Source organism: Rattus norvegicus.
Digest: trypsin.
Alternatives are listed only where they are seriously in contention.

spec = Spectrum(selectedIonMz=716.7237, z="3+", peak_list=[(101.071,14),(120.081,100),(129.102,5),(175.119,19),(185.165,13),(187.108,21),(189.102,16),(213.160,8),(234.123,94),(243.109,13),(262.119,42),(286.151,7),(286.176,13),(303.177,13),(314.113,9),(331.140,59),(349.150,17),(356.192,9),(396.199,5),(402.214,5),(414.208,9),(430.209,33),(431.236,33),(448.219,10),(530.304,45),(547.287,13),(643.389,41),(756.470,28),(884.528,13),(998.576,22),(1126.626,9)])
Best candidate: [+57.0215]-GFSVVLFNTQNQLLVQQR, probability 70%
Measured neutral mass: 2147.149 Da
Peak annotations: 175.119 -> y1 +R; 303.177 -> y2 +Q; 431.236 -> y3 +Q; 530.304 -> y4 +V; 643.389 -> y5 +L; 756.470 -> y6 +L; 884.528 -> y7 +Q; 998.576 -> y8 +N; 1126.626 -> y9 +Q; 262.119 -> b2 +[+57.0215]-GF; 349.150 -> b3 +S; 448.219 -> b4 +V; 547.287 -> b5 +V; 286.151 -> y2-NH3; 414.208 -> y3-NH3; 331.140 -> b3-H2O; 430.209 -> b4-H2O; 234.123 -> a2; 185.165 -> VL-CO internal; 187.108 -> SV internal; 213.160 -> VL internal; 243.109 -> QN internal; 286.176 -> SVV internal; 356.192 -> NQL internal; 101.071 -> immonium Q; 120.081 -> immonium F